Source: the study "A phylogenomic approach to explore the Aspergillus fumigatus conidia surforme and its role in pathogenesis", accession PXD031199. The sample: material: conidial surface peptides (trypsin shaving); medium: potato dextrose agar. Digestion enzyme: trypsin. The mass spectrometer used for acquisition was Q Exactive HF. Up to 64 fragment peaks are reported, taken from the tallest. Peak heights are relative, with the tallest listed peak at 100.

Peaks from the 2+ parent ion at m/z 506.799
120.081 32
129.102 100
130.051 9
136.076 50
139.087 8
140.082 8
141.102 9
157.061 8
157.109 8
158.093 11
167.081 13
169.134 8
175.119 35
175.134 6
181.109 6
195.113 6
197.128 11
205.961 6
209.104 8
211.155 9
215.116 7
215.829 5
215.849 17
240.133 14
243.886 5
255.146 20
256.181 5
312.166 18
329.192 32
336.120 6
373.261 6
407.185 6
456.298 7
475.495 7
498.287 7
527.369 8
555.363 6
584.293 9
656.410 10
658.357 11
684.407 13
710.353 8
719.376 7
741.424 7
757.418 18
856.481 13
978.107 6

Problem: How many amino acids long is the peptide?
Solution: Peptide length = 9 residues.

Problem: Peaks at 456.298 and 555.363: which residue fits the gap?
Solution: The peaks are 99.065 apart, matching valine (V) with residue mass 99.068.

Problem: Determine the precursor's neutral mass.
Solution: Mass (neutral) 1011.583 Da, computed as (m/z − 1.00728) × 2.

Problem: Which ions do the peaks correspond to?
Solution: {"175.119": "y1", "329.192": "y3", "658.357": "y6", "757.418": "y7", "856.481": "y8", "256.181": "b2", "456.298": "b4", "555.363": "b5", "684.407": "b6", "741.424": "b7", "157.109": "y1-18", "158.093": "y1-17", "255.146": "y2-17", "312.166": "y3-17", "527.369": "a5", "656.410": "a6", "498.287": "parent-17^2+"}

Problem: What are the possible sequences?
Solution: RVVTVEGPR
Probability: 0.99